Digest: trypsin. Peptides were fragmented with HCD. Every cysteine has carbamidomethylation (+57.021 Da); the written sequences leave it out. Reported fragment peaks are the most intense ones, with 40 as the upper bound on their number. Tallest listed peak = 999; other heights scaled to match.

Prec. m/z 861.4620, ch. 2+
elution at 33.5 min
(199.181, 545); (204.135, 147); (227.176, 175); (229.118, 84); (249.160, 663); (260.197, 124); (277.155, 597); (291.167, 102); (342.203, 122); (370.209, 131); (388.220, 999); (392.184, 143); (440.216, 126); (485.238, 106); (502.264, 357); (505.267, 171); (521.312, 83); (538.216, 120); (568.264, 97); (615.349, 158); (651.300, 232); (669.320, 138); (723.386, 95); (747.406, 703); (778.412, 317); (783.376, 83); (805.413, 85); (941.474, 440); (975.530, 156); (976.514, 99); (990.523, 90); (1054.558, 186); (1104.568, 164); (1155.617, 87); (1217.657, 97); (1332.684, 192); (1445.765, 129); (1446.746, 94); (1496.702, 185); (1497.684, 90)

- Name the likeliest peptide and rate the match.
  IYIDLNKDPENFLK
Chance of being right: 99%

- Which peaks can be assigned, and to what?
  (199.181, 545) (n/a); (204.135, 147) (n/a); (227.176, 175) (n/a); (229.118, 84) (n/a); (249.160, 663) (a2); (260.197, 124) (y2); (277.155, 597) (b2); (291.167, 102) (n/a); (342.203, 122) (int(IDL)); (370.209, 131) (n/a); (388.220, 999) (n/a); (392.184, 143) (int(YID)); (440.216, 126) (n/a); (485.238, 106) (n/a); (502.264, 357) (n/a); (505.267, 171) (b4); (521.312, 83) (y4); (538.216, 120) (n/a); (568.264, 97) (n/a); (615.349, 158) (n/a); (651.300, 232) (n/a); (669.320, 138) (n/a); (723.386, 95) (y12++); (747.406, 703) (y6); (778.412, 317) (n/a); (783.376, 83) (n/a); (805.413, 85) (n/a); (941.474, 440) (n/a); (975.530, 156) (n/a); (976.514, 99) (n/a); (990.523, 90) (y8); (1054.558, 186) (b9-H2O); (1104.568, 164) (y9); (1155.617, 87) (n/a); (1217.657, 97) (y10); (1332.684, 192) (y11); (1445.765, 129) (y12); (1446.746, 94) (n/a); (1496.702, 185) (n/a); (1497.684, 90) (n/a)

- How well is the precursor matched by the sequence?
  Referenced to the computed m/z of 861.4591, the error is +3.4 ppm.

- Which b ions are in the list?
  b2 and b4.

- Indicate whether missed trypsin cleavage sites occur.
  1 left uncut: after K7.

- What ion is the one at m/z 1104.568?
  Peak at m/z 1104.568, assigned y9: the last 9 residues (NKDPENFLK), charge 1+.